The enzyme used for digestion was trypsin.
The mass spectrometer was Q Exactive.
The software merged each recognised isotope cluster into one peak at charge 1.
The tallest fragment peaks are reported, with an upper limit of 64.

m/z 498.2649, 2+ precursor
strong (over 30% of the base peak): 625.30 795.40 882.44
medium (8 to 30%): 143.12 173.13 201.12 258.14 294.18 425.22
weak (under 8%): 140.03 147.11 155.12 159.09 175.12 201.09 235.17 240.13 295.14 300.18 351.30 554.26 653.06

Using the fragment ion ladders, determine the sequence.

Precursor (2+) at m/z 498.2649: neutral mass 994.515 Da.

y ladder as read from the C-terminus, with water plus a proton (19.018) as the base:
y1 147.11: +128.09 = K
y2 294.18: +147.07 = F
y3 425.22: +131.04 = M
y4 554.26: +129.04 = E
y5 625.30: +71.04 = A
y7 795.40: +170.10 = a gap, perhaps A + V, or G + L/I
y8 882.44: +87.04 = S
Remainder from the last y ion to MH+: 113.08 = L/I

The b series is read from the N-terminus and starts from a proton (1.007):
b2 201.12: +200.11 = a gap, perhaps L/I + S, or T + V
b3 258.14: +57.02 = G

From b 258.14, y 625.30 and the neutral mass: 113.09 = L/I

Matched to LSGIAEMFK, 994.516 Da calc. The masses do not tell L from I, so that choice is not read from the ladders.

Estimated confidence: 99%
Assigned peaks: y8 882.44 | y7 795.40 | y5 625.30 | a2 173.13 | y3 425.22 | y2 294.18 | b2 201.12 | b3 258.14 | y4 554.26 | y1 147.11 | b3-H2O 240.13 | int. AE 201.09